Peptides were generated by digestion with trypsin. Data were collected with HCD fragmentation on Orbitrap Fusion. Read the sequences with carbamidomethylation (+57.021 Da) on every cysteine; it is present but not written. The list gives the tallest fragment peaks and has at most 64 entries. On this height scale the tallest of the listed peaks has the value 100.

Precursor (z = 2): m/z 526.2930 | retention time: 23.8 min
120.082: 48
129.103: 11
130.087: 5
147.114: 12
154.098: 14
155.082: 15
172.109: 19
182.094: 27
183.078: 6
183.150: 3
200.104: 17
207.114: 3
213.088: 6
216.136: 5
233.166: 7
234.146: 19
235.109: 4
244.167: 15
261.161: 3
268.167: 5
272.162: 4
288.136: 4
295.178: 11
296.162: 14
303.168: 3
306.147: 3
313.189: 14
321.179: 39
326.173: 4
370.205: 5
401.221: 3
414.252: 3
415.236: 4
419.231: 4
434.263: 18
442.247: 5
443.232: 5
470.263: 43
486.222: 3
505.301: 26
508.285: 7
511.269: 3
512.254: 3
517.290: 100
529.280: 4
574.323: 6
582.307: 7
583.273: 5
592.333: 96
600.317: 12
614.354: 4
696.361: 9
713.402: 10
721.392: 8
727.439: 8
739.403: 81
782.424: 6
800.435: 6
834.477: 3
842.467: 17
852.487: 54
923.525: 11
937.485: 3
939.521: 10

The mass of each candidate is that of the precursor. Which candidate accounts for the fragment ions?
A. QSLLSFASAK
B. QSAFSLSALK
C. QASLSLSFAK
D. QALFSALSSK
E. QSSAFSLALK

D = QALFSALSSK.

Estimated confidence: 99%
Labelled peaks: 120.08 (F immonium) | 129.10 (y1-H2O) | 130.09 (y1-NH3) | 147.11 (y1) | 172.11 (a2) | 182.09 (b2-H2O) | 183.08 (b2-NH3) | 200.10 (b2) | 207.11 (internal FS-CO) | 216.14 (y2-H2O) | 233.17 (internal LF-CO) | 234.15 (y2) | 235.11 (internal FS) | 261.16 (internal LF) | 272.16 (internal SAL) | 288.14 (internal FSA-H2O) | 295.18 (b3-H2O) | 296.16 (b3-NH3) | 303.17 (y3-H2O) | 306.15 (internal FSA) | 313.19 (b3) | 321.18 (y3) | 370.21 (y7(2+)) | 419.23 (internal ALFS) | 434.26 (y4) | 442.25 (b4-H2O) | 443.23 (b4-NH3) | 505.30 (y5) | 517.29 (precursor-H2O(2+)) | 529.28 (b5-H2O) | 574.32 (y6-H2O) | 592.33 (y6) | 600.32 (b6-H2O) | 713.40 (b7-H2O) | 721.39 (y7-H2O) | 739.40 (y7) | 800.44 (b8-H2O) | 834.48 (y8-H2O) | 852.49 (y8) | 923.53 (y9)
Likely also present: LPDLEQIPK (2+, m/z 526.80): 244.17 (y2) | 326.17 (b3) | 614.35 (y5) | 696.36 (b6) | 727.44 (y6) | 842.47 (y7) | 939.52 (y8)